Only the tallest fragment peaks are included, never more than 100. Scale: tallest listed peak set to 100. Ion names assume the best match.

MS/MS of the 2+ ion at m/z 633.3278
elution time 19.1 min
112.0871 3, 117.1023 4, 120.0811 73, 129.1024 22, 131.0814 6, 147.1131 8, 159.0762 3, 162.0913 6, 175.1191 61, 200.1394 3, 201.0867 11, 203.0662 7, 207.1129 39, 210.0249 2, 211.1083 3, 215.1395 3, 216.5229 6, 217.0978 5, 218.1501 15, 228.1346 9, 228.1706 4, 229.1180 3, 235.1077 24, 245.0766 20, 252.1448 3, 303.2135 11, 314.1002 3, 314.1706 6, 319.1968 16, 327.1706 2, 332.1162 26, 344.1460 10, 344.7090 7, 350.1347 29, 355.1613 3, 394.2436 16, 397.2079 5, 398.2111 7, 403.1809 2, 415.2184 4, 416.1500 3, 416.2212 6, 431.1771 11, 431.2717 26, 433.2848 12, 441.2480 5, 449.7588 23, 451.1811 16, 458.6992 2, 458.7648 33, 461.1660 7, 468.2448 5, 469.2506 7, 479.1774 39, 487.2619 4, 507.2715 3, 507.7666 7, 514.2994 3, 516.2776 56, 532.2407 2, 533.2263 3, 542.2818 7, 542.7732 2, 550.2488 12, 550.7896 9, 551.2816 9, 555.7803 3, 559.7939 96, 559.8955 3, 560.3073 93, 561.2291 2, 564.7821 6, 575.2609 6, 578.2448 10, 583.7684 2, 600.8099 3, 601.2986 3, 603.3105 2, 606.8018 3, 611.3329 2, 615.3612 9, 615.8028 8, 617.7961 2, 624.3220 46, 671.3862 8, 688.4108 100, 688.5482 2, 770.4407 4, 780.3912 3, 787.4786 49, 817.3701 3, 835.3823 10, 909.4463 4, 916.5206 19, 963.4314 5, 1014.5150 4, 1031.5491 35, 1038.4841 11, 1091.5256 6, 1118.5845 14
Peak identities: [(112.0871, "imm(R-NH3)"), (120.0811, "imm(F)"), (175.1191, "y1"), (203.0662, "int SD"), (207.1129, "a2"), (211.1083, "int EV-H2O"), (217.0978, "b2-H2O"), (228.1706, "int VK"), (229.1180, "int EV"), (235.1077, "b2"), (245.0766, "int DE"), (303.2135, "y2"), (344.1460, "int DEV"), (344.7090, "y5^2"), (350.1347, "b3"), (394.2436, "y6^2"), (431.1771, "int SDEV"), (431.2717, "y3"), (449.7588, "y7-H2O^2"), (451.1811, "a4"), (458.7648, "y7^2"), (461.1660, "b4-H2O"), (479.1774, "b4"), (507.2715, "y8-H2O^2"), (507.7666, "y8-NH3^2"), (514.2994, "int KEQK"), (516.2776, "y8^2"), (550.2488, "a5"), (550.7896, "y9-H2O^2"), (551.2816, "y9-NH3^2"), (559.7939, "y9^2"), (578.2448, "b5"), (624.3220, "precursor-H2O^2"), (671.3862, "y5-NH3"), (688.4108, "y5"), (787.4786, "y6"), (817.3701, "b7-H2O"), (835.3823, "b7"), (916.5206, "y7"), (1014.5150, "y8-NH3"), (1031.5491, "y8"), (1118.5845, "y9")]
Top hit: FSDEVKEQKR, probability 0.99
PTMs: none; Chemical formula: C54H88N16O19; Cleavages seen: 8 of 9; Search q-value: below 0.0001; Taxon: Ectocarpus siliculosus

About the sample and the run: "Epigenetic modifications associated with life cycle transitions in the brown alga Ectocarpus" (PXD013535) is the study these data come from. The specimen is from Ectocarpus siliculosus. Sample details: strain: Ec32; material: histones from isolated nuclei; extract: acid-extracted histones, SDS-PAGE gel band, protease digest. Proteolytic enzyme: trypsin. Mass spectrometer Q Exactive HF-X, fragmentation HCD.